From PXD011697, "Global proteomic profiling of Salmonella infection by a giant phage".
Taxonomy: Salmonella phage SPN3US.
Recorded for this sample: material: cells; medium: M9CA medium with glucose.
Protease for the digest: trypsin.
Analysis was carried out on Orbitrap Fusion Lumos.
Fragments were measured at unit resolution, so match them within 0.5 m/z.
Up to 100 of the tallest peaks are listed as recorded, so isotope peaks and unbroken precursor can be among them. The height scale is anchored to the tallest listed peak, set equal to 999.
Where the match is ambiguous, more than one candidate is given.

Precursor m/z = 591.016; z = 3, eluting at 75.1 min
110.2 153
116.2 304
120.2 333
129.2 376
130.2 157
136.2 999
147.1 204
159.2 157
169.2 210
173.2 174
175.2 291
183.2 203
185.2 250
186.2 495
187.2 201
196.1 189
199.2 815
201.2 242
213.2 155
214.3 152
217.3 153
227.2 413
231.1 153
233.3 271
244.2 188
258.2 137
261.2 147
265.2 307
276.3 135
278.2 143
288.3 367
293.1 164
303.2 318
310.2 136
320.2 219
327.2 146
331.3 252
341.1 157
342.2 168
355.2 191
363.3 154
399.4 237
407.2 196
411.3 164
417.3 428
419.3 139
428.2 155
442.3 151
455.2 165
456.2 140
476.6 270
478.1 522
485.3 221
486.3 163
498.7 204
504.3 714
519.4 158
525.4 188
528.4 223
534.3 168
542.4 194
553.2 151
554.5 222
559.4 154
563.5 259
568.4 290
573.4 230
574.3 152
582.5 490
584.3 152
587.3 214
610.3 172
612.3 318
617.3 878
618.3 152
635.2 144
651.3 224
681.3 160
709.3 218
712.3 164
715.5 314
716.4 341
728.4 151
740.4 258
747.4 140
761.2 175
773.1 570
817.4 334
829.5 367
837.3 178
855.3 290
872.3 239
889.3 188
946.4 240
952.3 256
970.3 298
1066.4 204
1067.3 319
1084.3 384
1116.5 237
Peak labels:
y1 +R	175.2
y2 +L	288.3
y3 +E	417.3
y4 +S	504.3
y5 +L	617.3
y6 +V	716.4
y7 +T	817.4
y11(2+)	651.3
y12(2+) +K	715.5
y13(2+) +D	773.1
y14(2+) +I	829.5
b2 +II	227.2
b3 +D	342.2
b8(2+)	478.1
b9(2+) +T	528.4
a2	199.2
y5 isotope	618.3
Match: IIDKK[Carbamidomethyl]GIETVLSELR (confidence 0.55); or IIDK[Carbamidomethyl]KGIETVLSELR (confidence 0.15)